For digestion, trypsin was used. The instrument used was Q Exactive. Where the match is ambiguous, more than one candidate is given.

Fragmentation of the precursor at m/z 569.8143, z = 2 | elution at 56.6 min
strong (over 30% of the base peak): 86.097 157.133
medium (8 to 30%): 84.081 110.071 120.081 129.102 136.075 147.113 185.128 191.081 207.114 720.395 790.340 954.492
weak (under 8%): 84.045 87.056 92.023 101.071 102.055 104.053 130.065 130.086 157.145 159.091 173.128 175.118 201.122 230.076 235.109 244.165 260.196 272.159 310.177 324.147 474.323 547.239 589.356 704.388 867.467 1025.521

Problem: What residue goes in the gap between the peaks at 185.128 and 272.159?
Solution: Observed difference: 87.031. Matching residue: serine (S). Residue mass: 87.032.

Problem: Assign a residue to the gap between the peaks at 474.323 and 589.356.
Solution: Between the peaks lies a gap of 115.033, matching aspartate (D), for which the residue mass is 115.027.

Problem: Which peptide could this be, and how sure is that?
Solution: LASFMDTIIK (prob. 0.99)

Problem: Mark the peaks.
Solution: y1 at 147.113, y2 at 260.196, y4 at 474.323, y5 at 589.356, y6 at 720.395, y7 at 867.467, y8 at 954.492, y9 at 1025.521, b2 at 185.128, b3 at 272.159, y1-H2O at 129.102, y1-NH3 at 130.086, a2 at 157.133, a3 at 244.165, SF-CO internal at 207.114, SF internal at 235.109, imm K-NH3 at 84.081, imm L/I at 86.097, imm M at 104.053, imm F at 120.081

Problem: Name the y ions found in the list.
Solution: y1, y2, y4, y5, y6, y7, y8 and y9.